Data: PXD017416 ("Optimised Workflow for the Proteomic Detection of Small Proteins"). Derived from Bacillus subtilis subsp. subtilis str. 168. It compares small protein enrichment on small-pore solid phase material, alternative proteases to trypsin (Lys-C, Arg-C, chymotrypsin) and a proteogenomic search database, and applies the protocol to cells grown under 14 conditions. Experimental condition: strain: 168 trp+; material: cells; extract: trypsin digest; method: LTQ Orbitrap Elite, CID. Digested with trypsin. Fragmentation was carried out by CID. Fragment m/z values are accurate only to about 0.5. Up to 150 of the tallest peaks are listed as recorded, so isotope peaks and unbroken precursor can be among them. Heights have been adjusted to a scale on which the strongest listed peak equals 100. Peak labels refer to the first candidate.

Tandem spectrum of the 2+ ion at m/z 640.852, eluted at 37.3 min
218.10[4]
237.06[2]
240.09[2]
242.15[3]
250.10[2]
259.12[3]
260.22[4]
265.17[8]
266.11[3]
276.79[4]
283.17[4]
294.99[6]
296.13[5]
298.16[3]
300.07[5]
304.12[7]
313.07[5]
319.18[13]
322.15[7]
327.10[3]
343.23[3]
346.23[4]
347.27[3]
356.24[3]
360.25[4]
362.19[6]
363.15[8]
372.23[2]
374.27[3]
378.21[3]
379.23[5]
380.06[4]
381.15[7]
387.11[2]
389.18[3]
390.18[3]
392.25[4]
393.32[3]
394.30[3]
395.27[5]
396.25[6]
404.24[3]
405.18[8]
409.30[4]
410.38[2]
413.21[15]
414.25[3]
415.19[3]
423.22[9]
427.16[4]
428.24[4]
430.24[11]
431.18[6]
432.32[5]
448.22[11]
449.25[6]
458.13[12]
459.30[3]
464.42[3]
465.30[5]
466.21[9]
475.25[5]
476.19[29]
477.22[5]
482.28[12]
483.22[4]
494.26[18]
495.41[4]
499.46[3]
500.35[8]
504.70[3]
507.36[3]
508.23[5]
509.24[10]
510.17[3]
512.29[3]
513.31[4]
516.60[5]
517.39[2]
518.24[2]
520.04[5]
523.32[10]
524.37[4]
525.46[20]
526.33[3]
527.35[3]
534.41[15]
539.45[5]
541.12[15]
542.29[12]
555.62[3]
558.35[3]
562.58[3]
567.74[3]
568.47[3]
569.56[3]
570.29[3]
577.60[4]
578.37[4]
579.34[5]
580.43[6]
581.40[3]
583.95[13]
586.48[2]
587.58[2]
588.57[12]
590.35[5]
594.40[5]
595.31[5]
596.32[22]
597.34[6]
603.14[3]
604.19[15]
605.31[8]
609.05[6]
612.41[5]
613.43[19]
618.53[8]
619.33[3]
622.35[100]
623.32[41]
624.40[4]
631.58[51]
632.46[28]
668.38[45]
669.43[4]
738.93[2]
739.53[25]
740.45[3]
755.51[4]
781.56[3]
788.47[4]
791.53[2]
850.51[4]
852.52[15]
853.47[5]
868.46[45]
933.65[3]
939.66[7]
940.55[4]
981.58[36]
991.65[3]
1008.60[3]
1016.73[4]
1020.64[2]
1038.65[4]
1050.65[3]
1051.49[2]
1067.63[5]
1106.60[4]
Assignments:
500.35 → y4
668.38 → y6 +PA
739.53 → y7 +A
868.46 → y8 +E
981.58 → y9 +L
583.95 → y10++ +K(+57.02)
413.21 → b3 +NK(+57.02)L
542.29 → b4 +E
613.43 → b5 +A
991.65 → b9
1106.60 → b10 +D
283.17 → b2-NH3
395.27 → b3-H2O
396.25 → b3-NH3
595.31 → b5-H2O
596.32 → b5-NH3
482.28 → y4-H2O or y9-H2O++
631.58 → precursor-H2O++
414.25 → b3 iso1
597.34 → b5-NH3 iso1
669.43 → y6 iso1
740.45 → y7 iso1
Rank 1: NK(+57.02)LEAPAPIDR (confidence 50%) or (+57.02)-NKLEAPAPIDR (confidence 20%)
Localization is not certain.
Observed mass: 1279.689 Da